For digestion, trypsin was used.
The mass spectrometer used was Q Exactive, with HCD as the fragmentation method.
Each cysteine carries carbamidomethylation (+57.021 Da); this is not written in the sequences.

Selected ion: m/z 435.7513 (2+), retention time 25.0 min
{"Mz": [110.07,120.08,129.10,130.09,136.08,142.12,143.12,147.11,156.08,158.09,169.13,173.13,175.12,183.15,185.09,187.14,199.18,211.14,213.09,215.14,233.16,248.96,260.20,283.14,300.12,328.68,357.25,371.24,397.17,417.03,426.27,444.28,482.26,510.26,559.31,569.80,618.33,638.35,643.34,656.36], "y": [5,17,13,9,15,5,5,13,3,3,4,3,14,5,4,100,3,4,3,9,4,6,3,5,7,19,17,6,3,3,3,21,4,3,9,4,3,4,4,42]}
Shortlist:
1. TIPDSPLK | 0.98
PTMs: none; Molecular formula: C39H67N9O13; Calculated mass: 869.4858 Da; Cleavages seen: 6 of 7; Order taken from the database: T1-I2
Matched peaks:
187.14  a2
656.36  y6
444.28  y4
328.68  y6(2+)
357.25  y3
147.11  y1
129.10  y1-H2O
215.14  b2
130.09  y1-NH3
559.31  y5
300.12  PDS internal
183.15  IP-CO internal
638.35  y6-H2O
185.09  SP internal
211.14  IP internal
426.27  y4-H2O
397.17  PDSP internal
213.09  PD internal
510.26  PDSPL internal
260.20  y2